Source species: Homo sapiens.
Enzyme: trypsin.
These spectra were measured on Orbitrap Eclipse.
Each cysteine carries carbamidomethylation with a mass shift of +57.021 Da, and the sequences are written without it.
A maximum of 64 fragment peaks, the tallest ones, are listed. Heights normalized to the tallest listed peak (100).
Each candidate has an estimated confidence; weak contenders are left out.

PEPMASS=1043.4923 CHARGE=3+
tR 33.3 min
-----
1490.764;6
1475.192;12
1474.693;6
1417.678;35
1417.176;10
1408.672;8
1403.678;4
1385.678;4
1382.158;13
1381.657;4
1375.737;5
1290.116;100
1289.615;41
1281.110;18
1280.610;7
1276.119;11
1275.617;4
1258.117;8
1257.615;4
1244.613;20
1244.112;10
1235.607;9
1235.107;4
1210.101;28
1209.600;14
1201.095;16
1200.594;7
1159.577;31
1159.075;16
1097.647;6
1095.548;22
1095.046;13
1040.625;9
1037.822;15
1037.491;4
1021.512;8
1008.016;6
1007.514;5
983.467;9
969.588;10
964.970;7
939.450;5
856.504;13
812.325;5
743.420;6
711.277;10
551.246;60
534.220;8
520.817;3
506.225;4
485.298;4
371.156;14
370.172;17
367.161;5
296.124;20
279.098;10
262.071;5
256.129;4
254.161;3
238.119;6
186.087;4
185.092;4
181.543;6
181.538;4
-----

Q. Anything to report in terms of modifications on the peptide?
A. Yes (oxidation on M15).

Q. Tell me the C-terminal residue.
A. That is tyrosine (Y).

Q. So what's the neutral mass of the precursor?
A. Computed: 3127.455 Da. Method: (m/z − 1.00728) × 3.

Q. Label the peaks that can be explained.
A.
185.092 int. PS
186.087 int. AN
238.119 int. PSA-H2O
254.161 b2
256.129 int. PSA
279.098 y2-NH3
296.124 y2
367.161 y3
370.172 int. PSAN
485.298 b9^2+
520.817 b10^2+
534.220 y5-NH3
551.246 y5
711.277 y6
743.420 b7
812.325 y7
856.504 b8
964.970 b18^2+
969.588 b9
1021.512 b19^2+
1037.491 p-H2O^3+
1037.822 p-NH3^3+
1040.625 b10
1095.046 b20^2+
1095.548 b20^2+ iso1
1097.647 b11
1159.075 b21^2+
1159.577 b21^2+ iso1
1200.594 b22-H2O^2+
1201.095 b22-NH3^2+
1209.600 b22^2+
1210.101 b22^2+ iso1
1280.610 b23-H2O^2+
1281.110 b23-NH3^2+
1289.615 b23^2+
1290.116 b23^2+ iso1
1375.737 b13
1381.657 b25^2+
1408.672 b26-NH3^2+
1417.176 b26^2+
1490.764 b14

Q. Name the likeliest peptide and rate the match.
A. RPYGVGLLIAGYDDM[+15.9949]GPHIFQTCPSANY (confident, 98%)